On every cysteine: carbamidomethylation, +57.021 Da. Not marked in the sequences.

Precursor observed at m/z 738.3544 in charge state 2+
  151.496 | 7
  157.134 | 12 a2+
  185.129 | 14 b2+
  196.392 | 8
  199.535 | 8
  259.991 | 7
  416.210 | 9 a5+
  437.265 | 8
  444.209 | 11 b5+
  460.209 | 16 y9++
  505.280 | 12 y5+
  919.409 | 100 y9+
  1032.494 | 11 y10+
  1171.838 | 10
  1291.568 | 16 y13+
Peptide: IADGSLPSDDATASR
Estimated confidence: high, 90%
Mods: none; Molecular formula: C59H98N18O26; Theoretical neutral mass: 1474.6900 Da; Precursor mass error: +2.9 ppm; Bonds covered: 4 of 14; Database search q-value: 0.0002; Source protein: DNA, SC010 (AO090010000181, Q2TXE2); Organism: Aspergillus oryzae; Measured neutral mass: 1474.694 Da; Order taken from the database: I1-A2, D3-S5, P7-D10, A11-R15

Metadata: The study's record names Lathyrus oleraceus and Aspergillus oryzae RIB40. Sample conditions: material: aqueous extract of colonized pea; time: 7 days; medium: whole yellow pea (solid-state fermentation). The proteins had been digested by trypsin. Note that the instrument was Orbitrap Exploris 480.